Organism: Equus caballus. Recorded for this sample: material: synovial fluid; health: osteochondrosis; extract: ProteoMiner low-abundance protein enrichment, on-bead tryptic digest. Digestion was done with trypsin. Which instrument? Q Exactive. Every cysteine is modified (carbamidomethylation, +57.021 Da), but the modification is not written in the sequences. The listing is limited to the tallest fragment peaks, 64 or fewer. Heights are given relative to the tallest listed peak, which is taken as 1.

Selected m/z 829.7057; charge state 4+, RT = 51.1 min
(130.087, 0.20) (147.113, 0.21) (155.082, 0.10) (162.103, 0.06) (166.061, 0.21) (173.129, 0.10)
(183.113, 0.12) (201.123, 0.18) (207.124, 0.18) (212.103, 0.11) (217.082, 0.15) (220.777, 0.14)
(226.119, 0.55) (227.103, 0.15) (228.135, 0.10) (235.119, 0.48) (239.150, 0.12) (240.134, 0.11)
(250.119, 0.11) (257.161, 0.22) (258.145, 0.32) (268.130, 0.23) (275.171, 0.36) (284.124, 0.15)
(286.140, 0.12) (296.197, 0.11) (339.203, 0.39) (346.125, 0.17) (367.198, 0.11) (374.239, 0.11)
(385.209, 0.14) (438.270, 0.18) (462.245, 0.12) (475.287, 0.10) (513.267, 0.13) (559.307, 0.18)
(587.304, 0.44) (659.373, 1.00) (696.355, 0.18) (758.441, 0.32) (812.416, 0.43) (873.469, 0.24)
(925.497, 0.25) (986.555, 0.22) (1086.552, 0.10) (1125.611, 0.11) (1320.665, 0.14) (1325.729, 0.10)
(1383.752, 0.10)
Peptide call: KTDELPQLVTLPHPNLHGPEILDVPSTVQK
Match confidence: 90%
Runners-up: none close
Chemical formula: C149H243N39O46
Bonds covered: 13 of 29
Measured neutral mass: 3314.794 Da
Stretches of unproven order: K1-L5, P6-Q7, V9-T10, L11-G18, P19-I21, P25-S26
Peak identities: 130.087 y1-NH3, 147.113 y1, 155.082 GP internal, 173.129 VT-CO internal, 183.113 VT-H2O internal, 201.123 VT internal, 207.124 PH-CO internal, 212.103 PN internal, 217.082 TD internal, 226.119 PQ internal, 227.103 PE internal, 228.135 NL internal, 235.119 PH internal, 257.161 y2-H2O, 258.145 y2-NH3, 268.130 PST-H2O internal, 275.171 y2, 284.124 GPE internal, 286.140 PST internal, 339.203 LPQ internal, 346.125 TDE internal, 374.239 y3, 385.209 VPST internal, 438.270 PQLV internal, 462.245 HPNL internal, 475.287 y4, 513.267 PSTVQ internal, 559.307 a5, 587.304 b5, 659.373 y6, 696.355 PHPNLH internal, 758.441 y7, 812.416 b7, 873.469 y8, 925.497 b8, 986.555 y9, 1125.611 b10, 1325.729 y12